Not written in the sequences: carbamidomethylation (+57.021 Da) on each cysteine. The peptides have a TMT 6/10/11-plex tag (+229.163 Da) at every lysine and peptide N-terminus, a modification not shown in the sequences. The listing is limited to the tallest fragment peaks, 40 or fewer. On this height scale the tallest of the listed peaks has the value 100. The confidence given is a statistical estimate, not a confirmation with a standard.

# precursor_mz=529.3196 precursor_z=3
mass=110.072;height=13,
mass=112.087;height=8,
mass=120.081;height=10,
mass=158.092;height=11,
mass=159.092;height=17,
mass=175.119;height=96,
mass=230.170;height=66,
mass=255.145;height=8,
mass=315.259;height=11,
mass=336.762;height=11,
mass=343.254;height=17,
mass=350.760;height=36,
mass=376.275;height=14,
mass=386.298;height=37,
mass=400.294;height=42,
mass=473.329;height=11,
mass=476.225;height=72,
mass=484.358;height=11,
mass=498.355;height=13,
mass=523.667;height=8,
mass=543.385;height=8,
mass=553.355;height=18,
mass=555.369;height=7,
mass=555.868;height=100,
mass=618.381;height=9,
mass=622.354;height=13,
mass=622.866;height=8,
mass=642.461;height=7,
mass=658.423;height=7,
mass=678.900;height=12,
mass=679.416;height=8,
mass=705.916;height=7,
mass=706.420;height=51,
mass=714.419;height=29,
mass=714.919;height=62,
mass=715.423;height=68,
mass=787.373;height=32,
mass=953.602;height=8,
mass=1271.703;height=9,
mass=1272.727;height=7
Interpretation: IKVPVDWN(+0.98)R [98%]
Monoisotopic mass: 1584.9394 Da; Precursor error: -1.5 ppm; Matched intensity: 60%; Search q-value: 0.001; Species: Mus musculus; Precursor neutral mass: 1584.937 Da; Residues whose order the peaks leave open: P4-V5, W7-N8
Peak labels: immonium R-NH3 112.09 | y1-NH3 158.09 | immonium W 159.09 | y1 175.12 | tag ion 230.17 | a1 315.26 | b1 343.25 | b2^2 350.76 | b3^2 400.29 | y3 476.23 | b5^2 498.36 | b6^2 555.87 | y8^2 622.35 | b8^2 706.42 | y6 787.37

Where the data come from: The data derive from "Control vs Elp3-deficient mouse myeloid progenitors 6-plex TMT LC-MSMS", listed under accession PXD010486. Source species: Mus musculus. Sample conditions: material: bone marrow myeloid progenitor cells (Lineage- Sca1- Kit+); genotypes mixed: control (Elp3 floxed) and Elp3-deficient (Elp3 floxed vav-iCre), 3 each. Protease for the digest: trypsin. Mass spectrometer: Q Exactive.